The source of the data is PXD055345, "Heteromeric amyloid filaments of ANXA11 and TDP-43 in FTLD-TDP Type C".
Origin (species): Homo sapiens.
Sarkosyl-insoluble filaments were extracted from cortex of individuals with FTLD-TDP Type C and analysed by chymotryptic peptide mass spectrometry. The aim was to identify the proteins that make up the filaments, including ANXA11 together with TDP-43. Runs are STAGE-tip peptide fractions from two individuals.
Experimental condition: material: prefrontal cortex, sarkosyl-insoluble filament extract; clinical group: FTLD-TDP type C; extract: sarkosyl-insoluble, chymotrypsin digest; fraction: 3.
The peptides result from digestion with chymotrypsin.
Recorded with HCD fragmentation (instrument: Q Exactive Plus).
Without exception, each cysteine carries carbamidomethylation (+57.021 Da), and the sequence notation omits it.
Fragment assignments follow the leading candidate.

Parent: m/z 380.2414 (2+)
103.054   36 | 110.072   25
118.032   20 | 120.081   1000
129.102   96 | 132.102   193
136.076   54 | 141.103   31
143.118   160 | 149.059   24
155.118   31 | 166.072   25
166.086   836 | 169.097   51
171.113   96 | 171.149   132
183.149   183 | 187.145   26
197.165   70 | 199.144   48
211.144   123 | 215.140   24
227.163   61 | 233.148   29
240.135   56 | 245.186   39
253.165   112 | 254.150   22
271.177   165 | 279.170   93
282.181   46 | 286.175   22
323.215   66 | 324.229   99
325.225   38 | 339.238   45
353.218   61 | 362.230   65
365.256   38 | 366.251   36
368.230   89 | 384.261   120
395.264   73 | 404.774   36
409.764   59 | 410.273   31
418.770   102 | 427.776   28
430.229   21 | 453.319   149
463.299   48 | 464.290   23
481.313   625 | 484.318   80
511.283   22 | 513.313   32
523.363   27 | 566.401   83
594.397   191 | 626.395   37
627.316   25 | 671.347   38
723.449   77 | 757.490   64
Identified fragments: y1 +F = 166.086; y2 +L = 279.170; b3 +KAA = 271.177; b4 +P = 368.230; b5 +I = 481.313; b6 +L = 594.397; b3-H2O = 253.165; b3-NH3 = 254.150; b5-H2O = 463.299; b5-NH3 = 464.290; a5 = 453.319; a6 = 566.401; int(AP-CO) = 141.103; int(AP) = 169.097; int(PI-CO) = 183.149; int(PI) = 211.144; int(AAP) = 240.135; int(API) = 282.181; int(PIL) = 324.229; int(AAPI) = 353.218; int(APIL) = 395.264; imm(F) = 120.081
Candidates, best first:
1. KAAPILF 75%